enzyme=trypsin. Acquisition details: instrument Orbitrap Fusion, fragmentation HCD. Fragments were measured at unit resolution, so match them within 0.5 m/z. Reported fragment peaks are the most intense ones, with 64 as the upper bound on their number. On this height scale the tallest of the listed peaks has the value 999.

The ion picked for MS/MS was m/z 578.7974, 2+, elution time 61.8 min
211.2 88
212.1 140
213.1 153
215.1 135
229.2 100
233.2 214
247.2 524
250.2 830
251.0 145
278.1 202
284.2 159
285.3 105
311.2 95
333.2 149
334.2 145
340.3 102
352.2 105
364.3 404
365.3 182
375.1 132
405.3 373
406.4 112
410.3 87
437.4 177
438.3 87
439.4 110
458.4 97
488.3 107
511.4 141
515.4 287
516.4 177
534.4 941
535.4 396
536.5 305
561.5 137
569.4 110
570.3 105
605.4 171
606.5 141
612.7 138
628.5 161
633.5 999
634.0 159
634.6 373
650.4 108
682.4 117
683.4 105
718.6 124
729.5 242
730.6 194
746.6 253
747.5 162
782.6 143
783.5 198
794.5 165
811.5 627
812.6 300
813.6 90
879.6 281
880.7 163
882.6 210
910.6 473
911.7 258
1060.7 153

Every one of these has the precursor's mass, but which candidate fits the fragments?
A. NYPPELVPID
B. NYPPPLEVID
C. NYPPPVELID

B.

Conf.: 0.99
Assigned peaks:
247.2	y2
782.6	y7
879.6	y8
278.1	b2
569.4	b5
811.5	b7
910.6	b8
229.2	y2-H2O
794.5	b7-NH3
250.2	a2
783.5	a7
882.6	a8
812.6	b7 isotope
880.7	y8 isotope
911.7	b8 isotope